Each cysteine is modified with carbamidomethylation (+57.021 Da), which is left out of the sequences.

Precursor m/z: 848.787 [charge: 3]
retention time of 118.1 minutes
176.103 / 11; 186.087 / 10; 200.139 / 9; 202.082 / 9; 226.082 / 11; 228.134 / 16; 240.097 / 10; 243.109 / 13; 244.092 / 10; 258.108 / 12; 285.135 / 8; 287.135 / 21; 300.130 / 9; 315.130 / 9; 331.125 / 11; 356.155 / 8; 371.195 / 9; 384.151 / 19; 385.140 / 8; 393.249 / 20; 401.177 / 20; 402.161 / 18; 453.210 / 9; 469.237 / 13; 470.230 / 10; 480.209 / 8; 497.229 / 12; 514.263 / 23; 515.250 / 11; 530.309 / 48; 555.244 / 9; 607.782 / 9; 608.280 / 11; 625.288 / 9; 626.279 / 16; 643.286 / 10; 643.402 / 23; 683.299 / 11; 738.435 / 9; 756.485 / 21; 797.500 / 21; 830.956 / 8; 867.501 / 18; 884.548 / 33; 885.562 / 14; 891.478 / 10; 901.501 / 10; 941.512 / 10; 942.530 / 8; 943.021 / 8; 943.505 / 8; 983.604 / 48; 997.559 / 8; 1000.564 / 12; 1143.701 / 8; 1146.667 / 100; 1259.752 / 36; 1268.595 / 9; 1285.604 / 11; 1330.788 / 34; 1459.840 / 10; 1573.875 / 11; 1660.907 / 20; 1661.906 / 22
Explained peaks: 186.087 -> internal-GQ, 200.139 -> internal-NL-CO, 202.082 -> internal-SN, 226.082 -> internal-NE-H2O, 228.134 -> internal-NL, 240.097 -> internal-EQ-H2O, 243.109 -> internal-QN, 244.092 -> internal-NE, 258.108 -> internal-EQ, 285.135 -> internal-HF, 287.135 -> b3, 300.130 -> internal-GQN, 315.130 -> internal-NEA, 331.125 -> internal-SNE, 371.195 -> internal-LEQ, 384.151 -> b4-NH3, 393.249 -> y3, 401.177 -> b4, 402.161 -> internal-SNEA, 514.263 -> b5, 530.309 -> y4, 626.279 -> b6-NH3, 830.956 -> y14²⁺, 867.501 -> y7-NH3, 942.530 -> y16-H2O²⁺, 943.021 -> y16-NH3²⁺, 983.604 -> y8, 1146.667 -> y9, 1259.752 -> y10, 1285.604 -> b12, 1330.788 -> y11, 1459.840 -> y12, 1573.875 -> y13, 1660.907 -> y14, 1661.906 -> y14 iso1
Top hit: TGQNLEQLSNEAIYVQLLHFVK
Assignment confidence: 99%
Modified residues: none
Molecular formula: C115H182N30O35
Theoretical neutral mass: 2543.3384 Da
Bonds covered: 12 of 21
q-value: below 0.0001
Neutral mass: 2543.339 Da
Residues whose order the peaks leave open: T1-Q3, E6-L8, V15-L18, F20-K22

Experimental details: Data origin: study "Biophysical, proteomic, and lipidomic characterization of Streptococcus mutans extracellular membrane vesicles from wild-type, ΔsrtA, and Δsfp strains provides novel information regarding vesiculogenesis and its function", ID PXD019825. This one is from Streptococcus mutans serotype C. Protease used: trypsin. MS instrument: Q Exactive HF.